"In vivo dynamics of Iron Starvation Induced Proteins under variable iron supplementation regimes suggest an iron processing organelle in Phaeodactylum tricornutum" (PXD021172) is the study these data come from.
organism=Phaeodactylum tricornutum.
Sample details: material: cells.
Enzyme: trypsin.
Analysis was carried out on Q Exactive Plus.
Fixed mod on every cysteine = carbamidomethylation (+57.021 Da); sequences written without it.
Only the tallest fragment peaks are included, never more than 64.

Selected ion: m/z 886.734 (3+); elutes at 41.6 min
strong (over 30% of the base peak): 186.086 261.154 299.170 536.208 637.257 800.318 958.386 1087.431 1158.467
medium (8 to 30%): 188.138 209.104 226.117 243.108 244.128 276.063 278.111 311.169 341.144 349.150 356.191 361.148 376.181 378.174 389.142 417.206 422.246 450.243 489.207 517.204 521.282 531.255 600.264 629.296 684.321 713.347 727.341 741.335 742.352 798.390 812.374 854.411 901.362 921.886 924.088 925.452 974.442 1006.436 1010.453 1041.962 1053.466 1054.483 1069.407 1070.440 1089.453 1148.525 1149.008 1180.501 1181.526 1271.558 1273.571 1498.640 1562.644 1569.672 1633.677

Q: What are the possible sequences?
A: LGQGGYAGLAHASGM[Oxidation]LAEGTYTCDNK [high]

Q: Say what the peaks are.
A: 186.086 -> int(GQ) | 209.104 -> int(AH) | 243.108 -> int(GQG) | 244.128 -> y2-NH3 | 261.154 -> y2 | 276.063 -> int(CD) | 278.111 -> int(GGY) | 299.170 -> b3 | 349.150 -> int(GGYA) | 356.191 -> b4 | 376.181 -> y3 | 536.208 -> y4 | 629.296 -> b7-H2O | 637.257 -> y5 | 742.352 -> b16-NH3^2 | 800.318 -> y6 | 901.362 -> y7 | 958.386 -> y8 | 974.442 -> y19-CH4SO^2 | 1006.436 -> y19^2 | 1041.962 -> y20^2 | 1053.466 -> b22-NH3^2 | 1069.407 -> y9-H2O | 1087.431 -> y9 | 1158.467 -> y10 | 1180.501 -> y23^2 | 1271.558 -> y11 | 1498.640 -> y14-CH4SO | 1562.644 -> y14 | 1569.672 -> y15-CH4SO | 1633.677 -> y15

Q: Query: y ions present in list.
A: y2, y3, y4, y5, y6, y7, y8, y9, y10, y11, y14, y15, y19, y20 and y23.

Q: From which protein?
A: CSD domain-containing protein (PHATRDRAFT_47905, B7G5B5), residues 170 to 195.